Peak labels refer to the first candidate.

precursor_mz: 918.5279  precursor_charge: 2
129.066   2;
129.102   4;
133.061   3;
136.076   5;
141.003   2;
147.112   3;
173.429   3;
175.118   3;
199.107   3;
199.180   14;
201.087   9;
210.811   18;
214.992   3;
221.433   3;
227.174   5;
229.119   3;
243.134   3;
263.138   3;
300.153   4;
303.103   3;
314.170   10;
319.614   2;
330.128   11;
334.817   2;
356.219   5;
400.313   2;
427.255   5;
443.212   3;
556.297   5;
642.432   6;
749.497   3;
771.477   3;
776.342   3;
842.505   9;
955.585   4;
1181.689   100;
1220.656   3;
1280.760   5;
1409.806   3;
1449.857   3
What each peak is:
175.118	y1
642.432	y6
771.477	y7
842.505	y8
955.585	y9
1181.689	y11
1280.760	y12
1409.806	y13
227.174	b2
356.219	b3
427.255	b4
556.297	b5
199.180	a2
201.087	internal-EA
229.119	internal-EV
243.134	internal-LE
300.153	internal-AEV
314.170	internal-LEA
330.128	internal-EAE
443.212	internal-LEAE
Possible sequences: {"LLEAEVPEIAEGLIAIR": 0.99}
Chemical formula: C83H142N20O26
Error: +0.5 ppm
Intensity explained: 74%
Cleavages seen: 10 of 16
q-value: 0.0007
Order not fixed by the main ion series: P7-E8, G12-I16

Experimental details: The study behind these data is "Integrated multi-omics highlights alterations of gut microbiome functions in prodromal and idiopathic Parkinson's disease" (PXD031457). Recorded for this sample: organism: human gut metagenome; material: feces. Digestion protease: trypsin. MS/MS acquired on Q Exactive HF.